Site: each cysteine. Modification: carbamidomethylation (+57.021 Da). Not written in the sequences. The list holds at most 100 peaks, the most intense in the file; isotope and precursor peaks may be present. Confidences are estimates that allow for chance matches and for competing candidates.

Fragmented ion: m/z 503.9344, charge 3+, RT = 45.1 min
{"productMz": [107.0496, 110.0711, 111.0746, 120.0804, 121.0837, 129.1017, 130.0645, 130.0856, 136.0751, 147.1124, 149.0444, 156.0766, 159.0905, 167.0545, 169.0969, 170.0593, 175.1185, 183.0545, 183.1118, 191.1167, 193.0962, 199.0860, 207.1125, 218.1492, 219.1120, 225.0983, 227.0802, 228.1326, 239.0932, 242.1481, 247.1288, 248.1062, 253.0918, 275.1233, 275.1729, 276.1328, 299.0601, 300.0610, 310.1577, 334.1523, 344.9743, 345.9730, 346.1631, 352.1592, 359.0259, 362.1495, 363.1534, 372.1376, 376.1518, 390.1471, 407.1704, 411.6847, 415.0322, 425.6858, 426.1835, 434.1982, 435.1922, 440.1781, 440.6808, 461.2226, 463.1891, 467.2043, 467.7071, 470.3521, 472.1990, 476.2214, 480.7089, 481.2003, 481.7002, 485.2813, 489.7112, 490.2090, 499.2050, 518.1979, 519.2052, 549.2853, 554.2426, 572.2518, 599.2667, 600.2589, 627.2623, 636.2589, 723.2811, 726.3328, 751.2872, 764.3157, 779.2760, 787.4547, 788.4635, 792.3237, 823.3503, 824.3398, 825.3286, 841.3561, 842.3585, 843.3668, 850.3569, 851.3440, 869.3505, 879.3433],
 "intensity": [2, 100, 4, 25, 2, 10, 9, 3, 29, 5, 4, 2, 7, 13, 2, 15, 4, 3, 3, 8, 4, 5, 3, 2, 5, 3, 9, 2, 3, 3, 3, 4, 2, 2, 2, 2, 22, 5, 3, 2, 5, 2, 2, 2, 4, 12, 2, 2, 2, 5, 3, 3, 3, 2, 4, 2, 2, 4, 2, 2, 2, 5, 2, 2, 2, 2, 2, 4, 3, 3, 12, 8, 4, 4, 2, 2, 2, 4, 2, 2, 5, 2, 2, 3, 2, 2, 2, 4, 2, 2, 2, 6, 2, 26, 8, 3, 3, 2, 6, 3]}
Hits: {"KVWAIAYETTEAK": 0.90}
PTMs: none
Elemental formula: C70H108N16O21
Monoisotopic mass: 1508.7875 Da
Intensity explained: 11%
Measured neutral mass: 1508.781 Da
Order not fixed by the main ion series: K1-A4, I5-E8, T9-E11
Assignments: 129.1017 = y1-H2O, 130.0856 = y1-NH3, 136.0751 = imm Y, 147.1124 = y1, 159.0905 = imm W, 218.1492 = y2, 485.2813 = b4, 549.2853 = y5

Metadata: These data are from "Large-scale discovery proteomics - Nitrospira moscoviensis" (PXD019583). The sample was taken from Nitrospira moscoviensis. Conditions of this sample: run type: fraction series; strain: M-1; genome: NZ_CP011801.1; material: cells; medium: NOB mineral salts medium with nitrite; setting: membrane bioreactor, steady state; extract: soluble protein fraction, high pH reversed-phase fractionated; fraction: high pH fraction 5. Proteins were digested with trypsin. Spectrometer: Q Exactive.